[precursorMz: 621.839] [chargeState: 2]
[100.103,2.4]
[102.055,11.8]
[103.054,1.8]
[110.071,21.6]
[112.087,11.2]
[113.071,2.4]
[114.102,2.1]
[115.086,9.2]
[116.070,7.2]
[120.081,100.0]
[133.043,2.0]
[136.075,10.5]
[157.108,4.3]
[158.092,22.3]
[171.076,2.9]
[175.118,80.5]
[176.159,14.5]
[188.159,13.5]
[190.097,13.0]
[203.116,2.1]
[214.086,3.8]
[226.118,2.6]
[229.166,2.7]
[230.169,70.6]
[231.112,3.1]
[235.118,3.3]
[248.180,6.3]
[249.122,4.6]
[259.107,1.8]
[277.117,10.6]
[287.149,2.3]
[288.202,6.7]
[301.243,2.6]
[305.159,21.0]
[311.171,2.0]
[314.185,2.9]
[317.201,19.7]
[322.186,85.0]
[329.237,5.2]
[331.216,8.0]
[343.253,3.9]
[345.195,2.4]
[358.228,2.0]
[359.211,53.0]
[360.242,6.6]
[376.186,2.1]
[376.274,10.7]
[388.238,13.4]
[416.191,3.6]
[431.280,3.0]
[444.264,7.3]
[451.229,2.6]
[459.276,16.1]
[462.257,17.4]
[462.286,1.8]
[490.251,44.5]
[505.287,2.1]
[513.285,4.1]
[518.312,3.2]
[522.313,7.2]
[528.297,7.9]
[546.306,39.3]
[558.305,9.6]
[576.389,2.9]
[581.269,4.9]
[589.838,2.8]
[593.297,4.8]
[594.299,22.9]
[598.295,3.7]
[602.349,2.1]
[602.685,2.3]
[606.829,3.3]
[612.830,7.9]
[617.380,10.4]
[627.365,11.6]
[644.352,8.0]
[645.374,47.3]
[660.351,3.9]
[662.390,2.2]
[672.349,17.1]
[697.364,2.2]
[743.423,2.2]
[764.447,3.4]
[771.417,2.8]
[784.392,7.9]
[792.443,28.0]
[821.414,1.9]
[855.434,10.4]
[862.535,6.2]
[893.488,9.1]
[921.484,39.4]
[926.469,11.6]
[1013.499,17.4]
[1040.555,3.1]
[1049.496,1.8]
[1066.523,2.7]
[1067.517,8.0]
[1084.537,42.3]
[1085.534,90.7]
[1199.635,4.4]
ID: [+229.1629]-SAASVFEFR (confident, 99%)
PTMs: a TMT 6/10/11-plex tag on the N-terminus | Elemental formula: C54[13C]4H88N13[15N]O16 | Bond coverage: 8 of 8 | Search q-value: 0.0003 | Precursor neutral mass: 1241.663 Da | Residues whose order the peaks leave open: none
Peak labels: 175.118 [y1]; 322.186 [y2]; 451.229 [y3]; 598.295 [y4]; 697.364 [y5]; 784.392 [y6]; 855.434 [y7]; 926.469 [y8]; 317.201 [b1]; 388.238 [b2]; 459.276 [b3]; 546.306 [b4]; 645.374 [b5]; 792.443 [b6]; 921.484 [b7]; 157.108 [y1-H2O]; 158.092 [y1-NH3]; 305.159 [y2-NH3]; 581.269 [y4-NH3]; 528.297 [b4-H2O]; 627.365 [b5-H2O]; 360.242 [a2]; 431.280 [a3]; 518.312 [a4]; 617.380 [a5]; 764.447 [a6]; 893.488 [a7]; 612.830 [p-H2O 2+]; 249.122 [internal FE-CO]; 259.107 [internal FE-H2O]; 277.117 [internal FE]; 376.186 [internal VFE]; 102.055 [imm(E)]; 112.087 [imm(R-NH3)]; 120.081 [imm(F)]; 230.169 [tag ion]

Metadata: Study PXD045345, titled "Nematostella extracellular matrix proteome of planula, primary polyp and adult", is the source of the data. organism=Nematostella vectensis. Recorded for this sample: material: decellularized mesoglea (extracellular matrix). The digesting enzyme was trypsin. Recorded on Q Exactive.